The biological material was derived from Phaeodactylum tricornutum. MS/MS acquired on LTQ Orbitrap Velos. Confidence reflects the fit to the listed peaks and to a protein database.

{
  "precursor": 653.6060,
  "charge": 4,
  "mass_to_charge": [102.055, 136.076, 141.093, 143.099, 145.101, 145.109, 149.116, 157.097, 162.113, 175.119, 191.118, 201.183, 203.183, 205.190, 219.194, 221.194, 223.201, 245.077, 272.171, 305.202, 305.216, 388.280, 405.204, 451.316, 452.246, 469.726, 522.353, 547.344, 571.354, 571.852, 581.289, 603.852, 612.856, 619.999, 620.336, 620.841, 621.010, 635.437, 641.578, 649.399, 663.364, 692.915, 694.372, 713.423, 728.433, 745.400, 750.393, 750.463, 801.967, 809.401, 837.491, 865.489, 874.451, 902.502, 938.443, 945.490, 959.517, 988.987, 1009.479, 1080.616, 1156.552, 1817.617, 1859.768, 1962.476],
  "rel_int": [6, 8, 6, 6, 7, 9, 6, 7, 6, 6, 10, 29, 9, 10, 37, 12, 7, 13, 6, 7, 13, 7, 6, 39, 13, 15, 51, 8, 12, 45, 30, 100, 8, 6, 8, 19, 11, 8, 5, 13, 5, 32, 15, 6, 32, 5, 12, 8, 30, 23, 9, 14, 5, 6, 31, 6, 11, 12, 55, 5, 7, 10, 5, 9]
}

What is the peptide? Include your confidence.
  [iTRAQ8plex]-M[Oxidation]ELDEAFASK[iTRAQ8plex]DDIAK[iTRAQ8plex]	confident

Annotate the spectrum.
{"imm(E)": 102.06, "DE internal": 245.08, "cleaved tag": 305.22, "y1": 451.32, "b1": 452.25, "y2": 522.35, "b2": 581.29, "y3": 635.44, "y6^2": 649.40, "K[iTRAQ8plex]DD internal": 663.36, "y7^2": 692.92, "b3": 694.37, "y8^2": 728.43, "b4-64": 745.40, "SK[iTRAQ8plex]DD internal": 750.39, "y4": 750.46, "y9^2": 801.97, "b4": 809.40, "y10^2": 837.49, "y5": 865.49, "b5-64": 874.45, "b5": 938.44, "b6-64": 945.49, "y12^2": 959.52, "b12^2": 988.99, "b6": 1009.48, "b7": 1156.55}

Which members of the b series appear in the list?
b1, b2, b3, b4, b5, b6, b7 and b12.

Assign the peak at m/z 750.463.
You are looking at y4 at m/z 750.463, which corresponds to the last 4 residues (DIAK), charge 1+.

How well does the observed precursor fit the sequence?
-1.1 ppm, based on a calculated m/z of 653.6068.